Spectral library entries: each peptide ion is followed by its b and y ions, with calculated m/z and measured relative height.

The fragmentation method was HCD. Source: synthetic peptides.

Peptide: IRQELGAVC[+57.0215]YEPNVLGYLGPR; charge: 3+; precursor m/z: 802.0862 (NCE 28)
175.1190:1.3 y1
270.1924:1.2 b2
272.1717:2.9 y2
329.1932:10.3 y3
384.7218:4.2 b7^2+
398.2510:0.6 b3
434.2560:4.4 b8^2+
442.2773:5.8 y4
514.2713:5.3 b9^2+
527.2936:5.2 b4
543.3087:31.4 y10^2+
595.8030:1.9 b10^2+
605.3406:6.7 y5
640.3777:6.8 b5
660.3243:1.8 b11^2+
662.3621:45.7 y6
697.3992:5.2 b6
708.8506:0.9 b12^2+
765.8721:1.2 b13^2+
768.4363:28.5 b7
775.4461:39.6 y7
815.4063:4.0 b14^2+
867.5047:40.5 b8
874.5145:12.5 y8
981.9907:0.6 b17^2+
988.5574:9.7 y9
1027.5353:19.2 b9
1085.6102:100.0 y10
1115.5699:0.8 b20^2+
1190.5986:7.5 b10
1214.6528:10.4 y11
1319.6412:37.8 b11
1377.7162:7.8 y12
1530.7369:0.7 b13
1537.7468:3.6 y13

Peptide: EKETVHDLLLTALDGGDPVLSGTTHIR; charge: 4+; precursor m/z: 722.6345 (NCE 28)
175.1190:28.5 y1
258.1448:14.3 b2
288.2030:17.9 y2
386.2090:10.3 y7^2+
420.1983:4.6 b7^2+
425.2619:6.1 y3
442.7511:11.5 y8^2+
476.7404:9.6 b8^2+
526.3096:11.7 y4
533.2824:21.5 b9^2+
540.8116:66.7 y10^2+
587.3035:7.6 b5
589.8244:25.6 b10^2+
598.3251:6.2 y11^2+
627.3573:13.4 y5
640.3483:20.6 b11^2+
655.3466:43.6 y13^2+
675.8668:33.1 b12^2+
684.3787:49.2 y6
712.8600:54.4 y14^2+
724.3624:6.8 b6
732.4089:12.2 b13^2+
769.4021:36.9 y15^2+
771.4108:100.0 y7
789.9223:11.1 b14^2+
804.9207:34.9 y16^2+
834.4501:11.2 y24^3+
846.9438:7.8 b16^2+
855.4445:31.0 y17^2+
877.4643:18.2 y25^3+
884.4948:67.2 y8
904.4573:26.1 b17^2+
911.9865:15.6 y18^2+
1002.5178:10.1 b19^2+
1065.5575:18.5 b9
1080.6160:42.8 y10
1178.6416:11.6 b10
1195.6429:6.6 y11
1309.6859:7.8 y13

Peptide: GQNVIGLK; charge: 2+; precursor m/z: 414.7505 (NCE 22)
147.1128:12.8 y1
186.0873:49.0 b2
260.1969:2.3 y2
300.1302:7.7 b3
317.2183:25.1 y3
322.2105:1.2 y6^2+
386.2398:5.9 y7^2+
399.1987:10.6 b4
430.3024:23.7 y4
512.2827:3.6 b5
529.3708:14.1 y5
569.3042:1.5 b6
643.4138:100.0 y6
682.3882:3.0 b7

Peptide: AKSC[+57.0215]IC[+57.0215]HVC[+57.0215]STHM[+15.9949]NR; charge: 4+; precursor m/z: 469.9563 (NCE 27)
175.1190:2.2 y1
200.1394:11.8 b2
287.1317:2.0 y4^2+
289.1619:2.5 y2
337.6556:1.8 y5^2+
386.5028:3.0 y9^3+
429.1915:8.0 b7^2+
436.1973:16.5 y3
447.2020:4.2 b4
461.1869:10.7 y7^2+
477.5410:3.0 y11^3+
478.7257:2.6 b8^2+
481.2093:3.0 b12^3+
510.7211:10.6 y8^2+
530.2211:2.0 b13^3+
530.8846:7.9 y12^3+
559.8953:100.0 y13^3+
560.2861:2.0 b5
573.2562:4.2 y4
579.2505:17.1 y9^2+
602.2570:1.5 b10^2+
602.5936:8.4 y14^3+
659.2659:16.3 y10^2+
715.8079:18.1 y11^2+
857.3757:2.8 b7
921.3666:2.9 y7

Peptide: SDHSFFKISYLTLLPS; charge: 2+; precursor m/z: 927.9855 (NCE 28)
203.1026:100.0 y2
316.1867:13.6 y3
340.1252:5.2 b3
427.1572:4.4 b4
481.7402:0.8 b8^2+
574.2256:5.3 b5
606.7878:2.8 b10^2+
663.3299:11.8 b11^2+
713.8537:40.0 b12^2+
721.2940:11.8 b6
770.3958:47.2 b13^2+
826.9377:22.9 b14^2+
849.3890:6.4 b7
962.4730:13.8 b8
1049.5051:3.6 b9
1212.5684:2.4 b10
1325.6525:6.2 b11
1426.7002:4.6 b12
1539.7842:10.3 b13
1652.8683:22.7 b14

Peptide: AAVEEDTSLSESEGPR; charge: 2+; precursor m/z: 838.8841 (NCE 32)
143.0815:17.7 b2
175.1190:4.4 y1
242.1499:32.9 b3
272.1717:6.0 y2
329.1932:40.2 y3
371.1925:15.5 b4
458.2358:8.9 y4
500.2351:4.9 b5
545.2678:31.9 y5
615.2620:5.4 b6
674.3104:26.3 y6
716.3098:4.4 b7
761.3424:100.0 y7
803.3417:1.9 b8
874.4265:50.8 y8
961.4585:79.0 y9
1062.5062:70.6 y10
1177.5331:87.1 y11
1306.5757:80.1 y12
1435.6183:60.0 y13
1534.6868:6.7 y14

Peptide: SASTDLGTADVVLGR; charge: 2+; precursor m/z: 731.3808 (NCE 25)
159.0764:9.8 b2
175.1190:1.8 y1
232.1404:15.5 y2
246.1084:7.2 b3
345.2245:15.3 y3
347.1561:2.1 b4
415.7402:0.2 y8^2+
444.2929:13.2 y4
462.1831:16.7 b5
500.7929:1.6 y10^2+
543.3613:7.6 y5
558.3064:1.1 y11^2+
575.2672:13.4 b6
608.8303:3.1 y12^2+
632.2886:4.0 b7
652.3463:6.3 y13^2+
658.3882:16.1 y6
687.8648:0.6 y14^2+
729.4254:25.0 y7
733.3363:3.3 b8
804.3734:1.5 b9
830.4730:24.6 y8
887.4945:100.0 y9
919.4003:1.9 b10
1000.5786:27.0 y10
1018.4688:2.0 b11
1115.6055:19.0 y11
1117.5371:1.8 b12
1216.6532:7.3 y12
1230.6212:1.1 b13
1303.6852:4.9 y13

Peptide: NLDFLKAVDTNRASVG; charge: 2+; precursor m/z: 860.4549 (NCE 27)
228.1343:42.8 b2
343.1612:38.8 b3
489.2780:4.6 y5
490.2296:45.8 b4
559.2980:16.5 b10^2+
559.3016:16.5 y11^2+
603.3137:29.9 b5
603.3209:29.9 y6
615.8437:5.7 y12^2+
689.3779:31.1 y13^2+
694.3701:8.2 b12^2+
704.3686:45.2 y7
729.8886:8.0 b13^2+
731.4086:4.8 b6
746.8914:29.6 y14^2+
773.4046:21.3 b14^2+
802.4457:24.8 b7
803.4334:11.3 y15^2+
819.3955:42.3 y8
822.9388:20.8 b15^2+
901.5142:14.2 b8
918.4639:45.5 y9
989.5010:100.0 y10
1016.5411:19.0 b9
1117.5887:64.0 b10
1117.5961:64.0 y11
1230.6801:24.7 y12
1377.7485:7.6 y13
1492.7754:10.4 y14

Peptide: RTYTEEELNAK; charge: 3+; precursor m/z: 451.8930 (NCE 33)
147.1128:100.0 y1
218.1499:53.4 y2
258.1561:38.4 b2
332.1928:36.3 y3
421.2194:77.0 b3
445.2769:53.4 y4
522.2671:59.8 b4
574.3195:45.9 y5
651.3097:68.6 b5
703.3621:50.3 y6
780.3522:17.7 b6